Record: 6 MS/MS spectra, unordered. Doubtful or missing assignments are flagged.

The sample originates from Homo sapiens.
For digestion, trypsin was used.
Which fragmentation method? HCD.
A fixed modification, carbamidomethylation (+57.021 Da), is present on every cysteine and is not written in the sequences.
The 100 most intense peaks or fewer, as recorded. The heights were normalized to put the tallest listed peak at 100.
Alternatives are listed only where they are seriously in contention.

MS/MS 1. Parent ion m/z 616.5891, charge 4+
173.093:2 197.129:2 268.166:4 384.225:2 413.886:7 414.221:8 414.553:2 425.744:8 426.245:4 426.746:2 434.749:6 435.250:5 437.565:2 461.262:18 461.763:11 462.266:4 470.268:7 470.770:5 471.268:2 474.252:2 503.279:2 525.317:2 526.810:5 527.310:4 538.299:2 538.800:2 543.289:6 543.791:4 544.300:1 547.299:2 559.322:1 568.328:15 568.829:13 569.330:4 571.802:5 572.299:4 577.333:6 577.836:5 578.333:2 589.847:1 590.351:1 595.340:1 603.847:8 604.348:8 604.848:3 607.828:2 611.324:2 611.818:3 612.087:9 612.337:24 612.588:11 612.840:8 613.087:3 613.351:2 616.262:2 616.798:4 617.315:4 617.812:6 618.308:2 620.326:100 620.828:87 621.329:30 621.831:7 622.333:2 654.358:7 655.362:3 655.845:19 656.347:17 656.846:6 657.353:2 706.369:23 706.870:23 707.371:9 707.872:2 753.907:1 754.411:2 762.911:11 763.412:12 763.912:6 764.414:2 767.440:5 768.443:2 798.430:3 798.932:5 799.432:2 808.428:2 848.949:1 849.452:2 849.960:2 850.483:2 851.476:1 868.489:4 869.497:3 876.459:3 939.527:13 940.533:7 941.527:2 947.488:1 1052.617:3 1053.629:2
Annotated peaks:
internal TA	173.093
b7(2+)	384.225
y13(3+)	413.886
y8-NH3(2+)	414.221
b8-H2O(2+)	425.744
b8-H2O(2+) iso1	426.245
b8-H2O(2+) iso2	426.746
b8(2+)	434.749
b8(2+) iso1	435.250
y14(3+)	437.565
b9-H2O(2+)	461.262
b9-H2O(2+) iso1	461.763
b9-H2O(2+) iso2	462.266
b9(2+)	470.268
b9(2+) iso1	470.770
b9(2+) iso2	471.268
b5	525.317
b10(2+)	526.810
b10(2+) iso1	527.310
y11(2+)	543.289
y11(2+) iso1	543.791
b11-H2O(2+)	568.328
b11-H2O(2+) iso1	568.829
b11-H2O(2+) iso2	569.330
y12(2+)	571.802
y12(2+) iso1	572.299
b11(2+)	577.333
b11(2+) iso1	577.836
b11(2+) iso2	578.333
b12-H2O(2+)	603.847
b12-H2O(2+) iso1	604.348
b12-H2O(2+) iso2	604.848
y13-H2O(2+)	611.324
y13-NH3(2+)	611.818
precursor-H2O(4+)	612.087
precursor-NH3(4+)	612.337
precursor-NH3(4+) iso1	612.588
precursor-NH3(4+) iso2	612.840
precursor-NH3(4+) iso3	613.087
y13(2+)	620.326
y13(2+) iso1	620.828
y13(2+) iso2	621.329
y13(2+) iso3	621.831
b6	654.358
b6 iso1	655.362
y14(2+)	655.845
y14(2+) iso1	656.347
y14(2+) iso2	656.846
y14(2+) iso3	657.353
y15(2+)	706.369
y15(2+) iso1	706.870
y15(2+) iso2	707.371
y15(2+) iso3	707.872
y16-H2O(2+)	753.907
y16-H2O(2+) iso1	754.411
y16(2+)	762.911
y16(2+) iso1	763.412
y16(2+) iso2	763.912
y16(2+) iso3	764.414
b7	767.440
b7 iso1	768.443
y17(2+)	798.430
y17(2+) iso1	798.932
y17(2+) iso2	799.432
y18(2+)	848.949
y18(2+) iso1	849.452
y18(2+) iso2	849.960
b8-H2O	850.483
b8	868.489
b8 iso1	869.497
b9	939.527
b9 iso1	940.533
b10	1052.617
b10 iso1	1053.629
Peptide call: SRPALELTALTAPGPGSGSRPTQAK
Assignment confidence: probable, 90%

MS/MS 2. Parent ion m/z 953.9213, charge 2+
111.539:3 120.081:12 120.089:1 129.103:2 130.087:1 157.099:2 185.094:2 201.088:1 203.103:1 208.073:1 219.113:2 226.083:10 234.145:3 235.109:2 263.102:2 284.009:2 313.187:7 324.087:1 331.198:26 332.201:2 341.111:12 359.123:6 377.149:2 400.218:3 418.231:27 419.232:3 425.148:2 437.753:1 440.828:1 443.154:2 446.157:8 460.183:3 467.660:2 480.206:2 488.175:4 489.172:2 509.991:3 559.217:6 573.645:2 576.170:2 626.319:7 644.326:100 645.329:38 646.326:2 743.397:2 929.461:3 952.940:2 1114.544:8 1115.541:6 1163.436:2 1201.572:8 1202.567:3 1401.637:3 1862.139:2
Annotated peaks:
imm F	120.081
y1-H2O	129.103
y1-NH3	130.087
internal SP-CO	157.099
internal SP	185.094
internal AQ(deam)	201.088
internal FA	219.113
b2-H2O	226.083
y2	234.145
internal DF-CO	235.109
internal DF	263.102
y3-H2O	313.187
y3	331.198
y3 iso1	332.201
b3-H2O	341.111
b3	359.123
internal NDF	377.149
y4-H2O	400.218
y4	418.231
y4 iso1	419.232
b4-H2O	488.175
b5-H2O	559.217
y6-H2O	626.319
y6	644.326
y6 iso1	645.329
y7	743.397
y9	929.461
y11	1114.544
y11 iso1	1115.541
y12	1201.572
y12 iso1	1202.567
Peptide call: ENDFAQ(deam)SGQDAVPESPSK
Assignment confidence: confident, 99%

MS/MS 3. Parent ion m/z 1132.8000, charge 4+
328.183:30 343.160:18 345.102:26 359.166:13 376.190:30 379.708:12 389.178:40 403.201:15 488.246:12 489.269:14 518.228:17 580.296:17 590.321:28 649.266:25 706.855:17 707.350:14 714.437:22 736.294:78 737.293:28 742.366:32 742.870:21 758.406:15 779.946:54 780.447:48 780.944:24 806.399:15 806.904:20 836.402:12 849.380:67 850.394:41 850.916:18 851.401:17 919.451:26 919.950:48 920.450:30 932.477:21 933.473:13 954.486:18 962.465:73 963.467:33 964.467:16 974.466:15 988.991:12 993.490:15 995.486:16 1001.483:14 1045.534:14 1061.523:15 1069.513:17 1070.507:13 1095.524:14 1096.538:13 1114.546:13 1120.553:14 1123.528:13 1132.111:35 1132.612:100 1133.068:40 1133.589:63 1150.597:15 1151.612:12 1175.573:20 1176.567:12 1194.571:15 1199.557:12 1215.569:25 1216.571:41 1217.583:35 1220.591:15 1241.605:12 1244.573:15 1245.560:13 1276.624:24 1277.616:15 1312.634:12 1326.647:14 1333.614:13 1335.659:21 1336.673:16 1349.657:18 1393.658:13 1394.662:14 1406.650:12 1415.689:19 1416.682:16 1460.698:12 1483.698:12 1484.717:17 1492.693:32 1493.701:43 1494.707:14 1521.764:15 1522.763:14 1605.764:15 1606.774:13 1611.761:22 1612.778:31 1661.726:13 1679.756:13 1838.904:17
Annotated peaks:
b3	343.160
y3	403.201
internal IDFL	489.269
y4	518.228
y5	649.266
y6	736.294
y6 iso1	737.293
y7	849.380
b8	954.486
y8	962.465
y8 iso1	963.467
y8 iso2	964.467
y9	1061.523
b9	1069.513
b9 iso1	1070.507
y10	1175.573
y10 iso1	1176.567
b10-NH3	1199.557
b10	1216.571
b10 iso1	1217.583
y11	1276.624
b11-NH3	1312.634
b13-NH3	1484.717
y13	1492.693
y13 iso1	1493.701
y13 iso2	1494.707
y14	1605.764
y14 iso1	1606.774
Peptide call: LDNLQQEIDFLTALYQ(deam)AELSQMQTQISETNVILSMDNNR
Assignment confidence: unlikely, 20%
Next best: LDNLQQEIDFLTALYQAELSQMQ(deam)TQISETNVILSMDNNR (unlikely, 20%); LDNLQQEIDFLTALYQAELSQ(deam)MQTQISETNVILSMDNNR (unlikely, 20%); LDNLQQEIDFLTALYQAELSQMQTQ(deam)ISETNVILSMDNNR (unlikely, 20%); something unlisted (unlikely, 20%)

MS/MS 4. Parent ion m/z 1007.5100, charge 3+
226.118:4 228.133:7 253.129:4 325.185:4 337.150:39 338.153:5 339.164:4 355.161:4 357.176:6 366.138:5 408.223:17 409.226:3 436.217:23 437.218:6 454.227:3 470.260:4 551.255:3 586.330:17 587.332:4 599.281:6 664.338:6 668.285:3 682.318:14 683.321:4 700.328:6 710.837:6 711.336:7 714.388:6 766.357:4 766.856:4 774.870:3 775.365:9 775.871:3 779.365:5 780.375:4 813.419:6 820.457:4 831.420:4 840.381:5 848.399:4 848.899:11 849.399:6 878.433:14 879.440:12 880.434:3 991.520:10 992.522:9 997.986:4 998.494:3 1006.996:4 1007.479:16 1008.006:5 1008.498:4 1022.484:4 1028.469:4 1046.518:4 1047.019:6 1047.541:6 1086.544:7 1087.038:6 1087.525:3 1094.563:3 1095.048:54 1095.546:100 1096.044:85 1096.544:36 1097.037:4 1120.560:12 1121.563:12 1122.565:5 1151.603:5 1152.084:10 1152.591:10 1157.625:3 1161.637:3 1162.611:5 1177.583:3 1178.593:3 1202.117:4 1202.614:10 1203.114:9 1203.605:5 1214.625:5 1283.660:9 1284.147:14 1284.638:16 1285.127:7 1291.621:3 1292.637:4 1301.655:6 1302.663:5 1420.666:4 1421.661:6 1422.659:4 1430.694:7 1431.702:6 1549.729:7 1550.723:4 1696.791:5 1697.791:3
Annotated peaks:
internal PQ	226.118
internal QV	228.133
internal PQV	325.185
b3-H2O	337.150
b3-H2O iso1	338.153
b3	355.161
b4-H2O	436.217
b4-H2O iso1	437.218
b4	454.227
b5-H2O	599.281
internal PPSQEE	668.285
b6-H2O	700.328
b7-H2O	813.419
y7	820.457
b7	831.420
y17(2+)	997.986
y17(2+) iso1	998.494
y18(2+)	1046.518
y18(2+) iso1	1047.019
y19-NH3(2+)	1086.544
y19-NH3(2+) iso1	1087.038
b10-H2O	1094.563
y19(2+)	1095.048
b10-NH3	1095.546
b10-NH3 iso1	1096.544
y20(2+)	1151.603
y10	1161.637
y21(2+)	1202.117
y21(2+) iso1	1202.614
y21(2+) iso2	1203.114
y21(2+) iso3	1203.605
y22(2+)	1283.660
Peptide call: EPQVYTLPPSQEEMTKNQVSLTCLVK as its M+1 isotope
Assignment confidence: likely, 70%
Next best: EPQVYTLPPSQEEMTKN(deam)QVSLTCLVK (unlikely, 10%); EPQVYTLPPSQEEMTKNQ(deam)VSLTCLVK (unlikely, 10%)

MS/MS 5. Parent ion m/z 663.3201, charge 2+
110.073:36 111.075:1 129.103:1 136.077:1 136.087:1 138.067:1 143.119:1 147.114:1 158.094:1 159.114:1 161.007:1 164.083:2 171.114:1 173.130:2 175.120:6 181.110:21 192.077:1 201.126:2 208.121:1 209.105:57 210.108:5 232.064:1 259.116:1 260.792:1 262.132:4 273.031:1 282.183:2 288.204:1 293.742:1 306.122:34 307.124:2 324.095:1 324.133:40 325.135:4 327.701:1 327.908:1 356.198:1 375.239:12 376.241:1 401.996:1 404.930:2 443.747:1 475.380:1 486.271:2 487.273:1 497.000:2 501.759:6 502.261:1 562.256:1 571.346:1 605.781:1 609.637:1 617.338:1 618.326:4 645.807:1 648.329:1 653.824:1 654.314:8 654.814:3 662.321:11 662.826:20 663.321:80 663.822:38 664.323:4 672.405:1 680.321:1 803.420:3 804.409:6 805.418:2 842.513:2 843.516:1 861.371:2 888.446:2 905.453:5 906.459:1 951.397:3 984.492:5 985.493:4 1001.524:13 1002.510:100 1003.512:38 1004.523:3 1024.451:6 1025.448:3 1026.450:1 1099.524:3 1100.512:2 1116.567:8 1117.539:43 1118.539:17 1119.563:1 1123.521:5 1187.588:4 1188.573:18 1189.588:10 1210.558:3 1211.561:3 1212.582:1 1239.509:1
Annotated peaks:
imm H	110.073
imm H iso1	111.075
y1-NH3	158.094
internal SI-CO	173.130
y1	175.120
a2	181.110
internal SI	201.126
b2	209.105
b2 iso1	210.108
y2	288.204
b3-H2O	306.122
b3-H2O iso1	307.124
b3	324.133
b3 iso1	325.135
y3	375.239
y3 iso1	376.241
y8(2+)	501.759
y8(2+) iso1	502.261
y5	618.326
precursor-H2O(2+)	654.314
precursor-H2O(2+) iso1	654.814
precursor(2+)	663.321
precursor(2+) iso1	663.822
precursor(2+) iso2	664.323
y6	804.409
y6 iso1	805.418
y7	905.453
y7 iso1	906.459
b8	951.397
y8-H2O	984.492
y8-H2O iso1	985.493
y8	1002.510
y8 iso1	1003.512
y8 iso2	1004.523
y9-H2O	1099.524
y9-NH3	1100.512
y9	1117.539
y9 iso1	1118.539
y10	1188.573
Peptide call: HADPTWQN(deam)SIR
Assignment confidence: likely, 65%
Next best: HADPTWQ(deam)NSIR (unlikely, 30%)

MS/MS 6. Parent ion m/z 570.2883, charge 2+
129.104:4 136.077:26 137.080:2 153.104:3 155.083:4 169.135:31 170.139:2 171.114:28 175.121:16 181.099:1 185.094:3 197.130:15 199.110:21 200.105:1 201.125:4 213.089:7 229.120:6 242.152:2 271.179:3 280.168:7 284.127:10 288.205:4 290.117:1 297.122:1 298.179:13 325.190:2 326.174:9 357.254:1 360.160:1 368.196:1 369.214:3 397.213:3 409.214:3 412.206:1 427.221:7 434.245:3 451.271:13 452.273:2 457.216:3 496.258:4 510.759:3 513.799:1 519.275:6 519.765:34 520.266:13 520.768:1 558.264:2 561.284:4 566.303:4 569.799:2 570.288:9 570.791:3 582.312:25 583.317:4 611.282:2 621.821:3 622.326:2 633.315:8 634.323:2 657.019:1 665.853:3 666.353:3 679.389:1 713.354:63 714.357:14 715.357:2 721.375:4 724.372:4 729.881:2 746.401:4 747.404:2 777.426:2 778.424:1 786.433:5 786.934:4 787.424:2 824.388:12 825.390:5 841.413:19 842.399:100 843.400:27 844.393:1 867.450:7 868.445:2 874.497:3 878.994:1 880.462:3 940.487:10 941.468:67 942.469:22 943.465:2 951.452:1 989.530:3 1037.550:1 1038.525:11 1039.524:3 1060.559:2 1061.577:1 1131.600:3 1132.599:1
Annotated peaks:
imm Y	136.077
imm Y iso1	137.080
internal PV-CO	169.135
internal PV-CO iso1	170.139
a2	171.114
y1	175.121
b2-H2O	181.099
internal PV	197.130
b2	199.110
internal VQ(deam)-CO	201.125
internal VQ(deam)	229.120
y2-NH3	271.179
b3-H2O	280.168
y2	288.205
b3	298.179
internal PVQ(deam)	326.174
internal VQ(deam)M	360.160
b4-H2O	409.214
b4	427.221
y3-NH3	434.245
y3	451.271
y3 iso1	452.273
internal PVQ(deam)M	457.216
y8(2+)	519.765
y8(2+) iso1	520.266
y8(2+) iso2	520.768
b5	558.264
precursor-H2O(2+)	561.284
precursor(2+)	570.288
precursor(2+) iso1	570.791
y4	582.312
y4 iso1	583.317
y5	713.354
y5 iso1	714.357
y5 iso2	715.357
y6	842.399
y6 iso1	843.400
y7	941.468
y7 iso1	942.469
y7 iso2	943.465
y8	1038.525
y8 iso1	1039.524
Peptide call: TPVQ(deam)MMYLR
Assignment confidence: confident, 99%